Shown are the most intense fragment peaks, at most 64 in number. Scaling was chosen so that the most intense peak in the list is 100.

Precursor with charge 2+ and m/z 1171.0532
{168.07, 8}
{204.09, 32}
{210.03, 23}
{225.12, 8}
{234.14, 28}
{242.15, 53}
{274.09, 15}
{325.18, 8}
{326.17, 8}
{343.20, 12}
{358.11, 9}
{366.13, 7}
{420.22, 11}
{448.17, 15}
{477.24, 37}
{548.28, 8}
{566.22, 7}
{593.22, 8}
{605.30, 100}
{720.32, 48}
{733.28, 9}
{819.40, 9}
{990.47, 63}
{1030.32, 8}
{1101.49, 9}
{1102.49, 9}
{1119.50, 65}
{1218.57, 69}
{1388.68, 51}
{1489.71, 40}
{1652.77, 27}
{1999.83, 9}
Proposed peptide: LQTSGSDYTGIVEGNVDGAGWSK (confidence 99%)
PTMs: none
Calculated mass: 2340.0870 Da
Intensity explained: 78%
Bond coverage: 14 of 22
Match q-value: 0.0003
Protein's organism: Salmo salar
Annotated peaks: b2-NH3 at 225.12, y2 at 234.14, b2 at 242.15, b3-H2O at 325.18, b3-NH3 at 326.17, b3 at 343.20, y3 at 420.22, y4 at 477.24, y5 at 548.28, y6 at 605.30, y7 at 720.32, y8 at 819.40, y10 at 990.47, y11-H2O at 1101.49, y11-NH3 at 1102.49, y11 at 1119.50, y12 at 1218.57, y14 at 1388.68, y15 at 1489.71

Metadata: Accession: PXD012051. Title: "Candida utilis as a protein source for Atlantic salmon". Species: Salmo salar. Recorded for this sample: material: blood plasma. For digestion, trypsin was used. Data acquired on Q Exactive.